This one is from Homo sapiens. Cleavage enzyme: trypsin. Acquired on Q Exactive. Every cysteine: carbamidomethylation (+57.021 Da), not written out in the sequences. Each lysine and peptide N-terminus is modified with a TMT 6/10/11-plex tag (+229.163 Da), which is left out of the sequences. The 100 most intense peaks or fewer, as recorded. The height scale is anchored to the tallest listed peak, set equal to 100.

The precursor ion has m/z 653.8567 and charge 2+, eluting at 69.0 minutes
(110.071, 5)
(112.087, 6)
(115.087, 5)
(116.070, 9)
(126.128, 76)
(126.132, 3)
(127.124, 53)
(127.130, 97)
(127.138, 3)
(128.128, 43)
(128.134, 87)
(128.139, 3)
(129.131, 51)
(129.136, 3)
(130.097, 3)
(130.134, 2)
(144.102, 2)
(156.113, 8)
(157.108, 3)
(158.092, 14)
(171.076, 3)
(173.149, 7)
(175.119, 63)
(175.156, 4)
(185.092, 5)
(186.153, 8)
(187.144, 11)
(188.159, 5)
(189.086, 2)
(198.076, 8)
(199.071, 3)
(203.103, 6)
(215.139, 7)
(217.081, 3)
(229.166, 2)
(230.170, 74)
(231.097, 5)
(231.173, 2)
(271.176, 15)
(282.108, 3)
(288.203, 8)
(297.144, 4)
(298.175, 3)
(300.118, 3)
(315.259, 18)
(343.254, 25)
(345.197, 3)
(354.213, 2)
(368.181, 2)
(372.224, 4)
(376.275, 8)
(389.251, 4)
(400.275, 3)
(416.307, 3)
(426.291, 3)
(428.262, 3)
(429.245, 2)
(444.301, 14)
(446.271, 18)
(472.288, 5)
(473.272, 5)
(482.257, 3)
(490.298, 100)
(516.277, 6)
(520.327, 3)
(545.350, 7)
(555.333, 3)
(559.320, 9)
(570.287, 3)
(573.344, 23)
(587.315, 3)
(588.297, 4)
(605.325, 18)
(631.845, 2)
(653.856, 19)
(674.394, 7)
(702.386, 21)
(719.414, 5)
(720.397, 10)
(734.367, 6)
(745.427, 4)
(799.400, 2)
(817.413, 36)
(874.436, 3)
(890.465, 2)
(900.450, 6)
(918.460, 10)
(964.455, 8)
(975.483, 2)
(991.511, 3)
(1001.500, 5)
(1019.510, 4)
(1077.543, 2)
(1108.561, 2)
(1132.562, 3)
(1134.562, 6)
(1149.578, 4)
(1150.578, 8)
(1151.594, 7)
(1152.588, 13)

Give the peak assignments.
175.119 = y1 +R; 288.203 = y2 +L; 389.251 = y3 +T; 490.298 = y4 +T; 605.325 = y5 +N(deam); 734.367 = y6 +E; 964.455 = y8 +TE; 343.254 = b1 +L; 444.301 = b2 +T; 573.344 = b3 +E; 702.386 = b4 +E; 817.413 = b5 +N(deam); 918.460 = b6 +T; 1019.510 = b7 +T; 157.108 = y1-H2O; 158.092 = y1-NH3; 271.176 = y2-NH3; 372.224 = y3-NH3; 472.288 = y4-H2O; 473.272 = y4-NH3; 587.315 = y5-H2O; 588.297 = y5-NH3; 426.291 = b2-H2O; 555.333 = b3-H2O; 799.400 = b5-H2O; 900.450 = b6-H2O; 1001.500 = b7-H2O; 315.259 = a1; 416.307 = a2; 545.350 = a3; 674.394 = a4; 890.465 = a6; 991.511 = a7; 653.856 = prec++; 185.092 = int(TT-H2O); 187.144 = int(TL-CO); 189.086 = int(N(deam)T-CO); 199.071 = int(N(deam)T-H2O); 203.103 = int(TT); 215.139 = int(TL); 217.081 = int(N(deam)T); 231.097 = int(TE); 112.087 = imm R-NH3; 230.170 = cleaved tag; 126.128 = reporter ion; 126.132 = reporter ion; 127.124 = reporter ion; 127.130 = reporter ion; 127.138 = reporter ion; 128.128 = reporter ion; 128.134 = reporter ion; 128.139 = reporter ion; 129.131 = reporter ion; 129.136 = reporter ion; 130.134 = reporter ion; 231.173 = cleaved tag isotope

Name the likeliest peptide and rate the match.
{"LTEEN(deam)TTLR": "99%"}

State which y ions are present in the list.
y1, y2, y3, y4, y5, y6 and y8.

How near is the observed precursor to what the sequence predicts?
By calculation the m/z is 653.8562, which means an error of +0.7 ppm.

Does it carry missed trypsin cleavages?
None present.